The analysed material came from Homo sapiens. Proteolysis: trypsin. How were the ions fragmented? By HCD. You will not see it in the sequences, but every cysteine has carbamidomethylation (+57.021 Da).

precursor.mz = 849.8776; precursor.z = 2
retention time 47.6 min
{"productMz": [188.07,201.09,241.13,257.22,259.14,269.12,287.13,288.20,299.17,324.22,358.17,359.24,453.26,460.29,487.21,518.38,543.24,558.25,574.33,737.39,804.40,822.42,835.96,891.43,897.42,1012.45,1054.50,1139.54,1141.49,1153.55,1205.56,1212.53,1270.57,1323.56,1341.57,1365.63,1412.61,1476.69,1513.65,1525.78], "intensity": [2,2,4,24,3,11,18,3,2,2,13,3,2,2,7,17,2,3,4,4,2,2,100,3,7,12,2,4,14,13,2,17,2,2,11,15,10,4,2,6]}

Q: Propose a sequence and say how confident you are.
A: [Carbamyl]-GSVAEAEDCYNTALR
Match probability: 0.90

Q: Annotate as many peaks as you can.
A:
ion	m/z
y2	288.20
y3	359.24
y4	460.29
y5	574.33
y6	737.39
y7	897.42
y8	1012.45
y9	1141.49
y10	1212.53
y11	1341.57
y12	1412.61
b2	188.07
b3	287.13
b4	358.17
b5	487.21
b6	558.25
y11-H2O	1323.56
b3-H2O	269.12
a3	259.14
int(AE)	201.09

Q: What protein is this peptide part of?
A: UDP-N-acetylglucosamine--peptide N-acetylglucosaminyltransferase 110 kDa subunit (OGT, O15294), residues 307 to 321.

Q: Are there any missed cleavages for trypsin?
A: No.